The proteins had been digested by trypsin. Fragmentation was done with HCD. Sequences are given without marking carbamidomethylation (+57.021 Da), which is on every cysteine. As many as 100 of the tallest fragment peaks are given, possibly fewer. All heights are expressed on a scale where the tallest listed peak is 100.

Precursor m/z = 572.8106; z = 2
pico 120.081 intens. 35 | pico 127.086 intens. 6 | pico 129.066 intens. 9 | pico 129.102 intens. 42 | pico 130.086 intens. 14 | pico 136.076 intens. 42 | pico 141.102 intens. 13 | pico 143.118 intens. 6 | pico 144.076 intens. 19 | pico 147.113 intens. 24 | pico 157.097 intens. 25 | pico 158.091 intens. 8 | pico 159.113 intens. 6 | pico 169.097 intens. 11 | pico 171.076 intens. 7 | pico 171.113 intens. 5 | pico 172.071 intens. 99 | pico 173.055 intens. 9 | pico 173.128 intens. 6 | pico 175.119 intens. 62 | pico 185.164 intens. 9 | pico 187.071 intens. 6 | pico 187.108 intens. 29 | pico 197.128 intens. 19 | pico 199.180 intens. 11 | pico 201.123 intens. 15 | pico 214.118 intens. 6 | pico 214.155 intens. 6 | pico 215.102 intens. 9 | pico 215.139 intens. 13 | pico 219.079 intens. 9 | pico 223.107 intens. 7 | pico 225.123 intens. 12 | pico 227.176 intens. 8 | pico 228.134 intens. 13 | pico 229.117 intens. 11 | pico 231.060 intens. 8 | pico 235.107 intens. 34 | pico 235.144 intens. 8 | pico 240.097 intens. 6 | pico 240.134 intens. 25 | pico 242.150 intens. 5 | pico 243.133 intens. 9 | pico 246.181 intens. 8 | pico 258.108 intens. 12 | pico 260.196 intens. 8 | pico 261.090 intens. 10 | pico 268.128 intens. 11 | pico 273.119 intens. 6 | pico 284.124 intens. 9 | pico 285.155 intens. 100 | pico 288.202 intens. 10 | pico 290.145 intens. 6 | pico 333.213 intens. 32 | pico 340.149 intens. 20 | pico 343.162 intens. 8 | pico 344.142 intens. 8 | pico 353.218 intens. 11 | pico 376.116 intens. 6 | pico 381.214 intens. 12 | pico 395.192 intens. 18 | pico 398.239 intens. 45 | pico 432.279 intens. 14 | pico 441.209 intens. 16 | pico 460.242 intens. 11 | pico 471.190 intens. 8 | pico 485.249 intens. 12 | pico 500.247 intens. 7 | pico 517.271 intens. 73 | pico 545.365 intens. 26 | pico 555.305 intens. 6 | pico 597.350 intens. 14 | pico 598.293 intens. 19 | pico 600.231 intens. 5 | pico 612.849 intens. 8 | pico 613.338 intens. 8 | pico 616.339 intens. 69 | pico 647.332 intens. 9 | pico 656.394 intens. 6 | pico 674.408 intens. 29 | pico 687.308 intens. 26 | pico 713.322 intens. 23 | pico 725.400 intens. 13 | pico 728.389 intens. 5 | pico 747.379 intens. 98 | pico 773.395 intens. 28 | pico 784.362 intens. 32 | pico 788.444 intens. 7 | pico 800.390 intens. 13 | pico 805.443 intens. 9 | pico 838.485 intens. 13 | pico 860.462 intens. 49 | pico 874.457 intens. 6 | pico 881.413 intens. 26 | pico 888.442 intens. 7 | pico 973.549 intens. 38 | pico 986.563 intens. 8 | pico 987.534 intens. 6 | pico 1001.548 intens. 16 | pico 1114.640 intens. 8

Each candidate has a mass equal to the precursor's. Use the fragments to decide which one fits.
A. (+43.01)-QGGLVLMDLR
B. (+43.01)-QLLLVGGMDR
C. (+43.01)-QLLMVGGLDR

Option: C; peptide: (+43.01)-QLLMVGGLDR. How many b and y ions match? 4 for A, 8 for B and 10 for C.

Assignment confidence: 0.99
Peak identities:
m/z 144.08: a1
m/z 158.09: y1-NH3
m/z 172.07: b1
m/z 175.12: y1
m/z 214.12: int. VGG
m/z 228.13: int. GGL
m/z 268.13: b2-NH3
m/z 273.12: y2-NH3
m/z 285.16: b2
m/z 290.15: y2
m/z 343.16: int. GGLD
m/z 381.21: b3-NH3
m/z 398.24: b3
m/z 500.25: y5-NH3
m/z 517.27: y5
m/z 616.34: y6
m/z 747.38: y7
m/z 860.46: y8
m/z 973.55: y9